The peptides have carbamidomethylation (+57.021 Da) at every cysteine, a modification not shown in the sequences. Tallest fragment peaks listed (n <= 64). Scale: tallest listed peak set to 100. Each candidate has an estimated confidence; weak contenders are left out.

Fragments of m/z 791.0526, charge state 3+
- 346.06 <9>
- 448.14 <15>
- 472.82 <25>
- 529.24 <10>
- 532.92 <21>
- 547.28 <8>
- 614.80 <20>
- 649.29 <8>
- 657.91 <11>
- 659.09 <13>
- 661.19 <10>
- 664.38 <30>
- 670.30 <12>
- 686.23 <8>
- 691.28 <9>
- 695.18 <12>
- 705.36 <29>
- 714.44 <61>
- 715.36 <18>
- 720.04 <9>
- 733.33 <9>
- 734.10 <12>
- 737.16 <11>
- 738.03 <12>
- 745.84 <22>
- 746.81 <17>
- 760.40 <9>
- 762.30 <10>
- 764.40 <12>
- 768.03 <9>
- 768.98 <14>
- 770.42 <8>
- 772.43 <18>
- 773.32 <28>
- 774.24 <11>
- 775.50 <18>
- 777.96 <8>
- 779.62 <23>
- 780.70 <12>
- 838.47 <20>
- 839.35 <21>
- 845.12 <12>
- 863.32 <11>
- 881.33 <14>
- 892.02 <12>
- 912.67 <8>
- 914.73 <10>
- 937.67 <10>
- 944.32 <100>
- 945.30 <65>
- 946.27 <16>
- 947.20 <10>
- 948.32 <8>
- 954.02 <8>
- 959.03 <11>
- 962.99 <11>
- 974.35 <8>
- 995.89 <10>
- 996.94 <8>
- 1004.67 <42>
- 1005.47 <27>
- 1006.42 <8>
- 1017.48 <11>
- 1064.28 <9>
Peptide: EYAPSFSVYVGNLPWNVDSAR, confident
Theoretical neutral mass: 2370.1281 Da
Precursor error: +3.3 ppm
Share of listed intensity explained: 41%
Bond coverage: 10 of 20
Marked peaks:
| m/z | ion |
|---|---|
| 346.06 | b3-H2O+ |
| 448.14 | y4+ |
| 529.24 | y5-H2O+ or y9++ |
| 547.28 | y5+ |
| 614.80 | y11++ |
| 657.91 | b12++ |
| 661.19 | y6+ |
| 664.38 | y12++ |
| 695.18 | b6+ |
| 714.44 | b13++ |
| 745.84 | y13++ |
| 863.32 | b8-H2O+ |
| 881.33 | b8+ |
| 944.32 | y8+ |
| 945.30 | y8+ iso1 |
| 1004.67 | y18++ |

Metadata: Protease: trypsin. The fragmentation method was CID. Fragment masses are of low resolution, good to about 0.5 m/z.